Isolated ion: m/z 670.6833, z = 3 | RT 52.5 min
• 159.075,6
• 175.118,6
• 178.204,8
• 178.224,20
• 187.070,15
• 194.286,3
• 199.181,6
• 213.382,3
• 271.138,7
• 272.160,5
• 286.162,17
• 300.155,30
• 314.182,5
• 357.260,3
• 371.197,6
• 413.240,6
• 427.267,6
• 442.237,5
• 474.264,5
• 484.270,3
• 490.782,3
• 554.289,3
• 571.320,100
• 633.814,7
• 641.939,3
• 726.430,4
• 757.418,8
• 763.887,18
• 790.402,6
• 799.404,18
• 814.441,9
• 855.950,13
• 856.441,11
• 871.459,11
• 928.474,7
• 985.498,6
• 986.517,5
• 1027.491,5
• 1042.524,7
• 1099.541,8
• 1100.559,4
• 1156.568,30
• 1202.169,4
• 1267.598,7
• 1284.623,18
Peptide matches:
#1 GEIIAK[GG]QGGGGGGGSVPGIER | 99%
Modified residues: a diglycine remnant of ubiquitin on K6 | Mass error: -0.5 ppm | Bonds covered: 16 of 20 | Neutral mass: 2009.028 Da | Order not fixed by the main ion series: G1-E2, S15-V16, G18-E20
Ions assigned: 175.118: y1; 474.264: y4; 571.320: y5; 286.162: y5^2; 757.418: y7; 814.441: y8; 871.459: y9; 928.474: y10; 985.498: y11; 1042.524: y12; 1099.541: y13; 1156.568: y14; 1284.623: y15; 763.887: y16^2; 799.404: y17^2; 855.950: y18^2; 187.070: b2; 300.155: b3; 413.240: b4; 484.270: b5; 554.289: y5-NH3; 1267.598: y15-NH3; 633.814: y15-H2O^2; 790.402: y17-H2O^2; 159.075: a2; 272.160: a3; 314.182: int. AK[GG]; 427.267: int. IAK[GG]; 442.237: int. AK[GG]Q

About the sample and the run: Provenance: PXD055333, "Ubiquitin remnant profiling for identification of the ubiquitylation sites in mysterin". Organism of origin: Homo sapiens. Sample conditions: strain: HEK293T; material: cells; genotype: mysterin ATPase mutant (K2426A/K2775A) overexpression; extract: K-ε-GG ubiquitin remnant peptide enrichment. Enzymatic digestion was performed using trypsin. Spectra were recorded on Orbitrap Fusion Lumos using HCD fragmentation.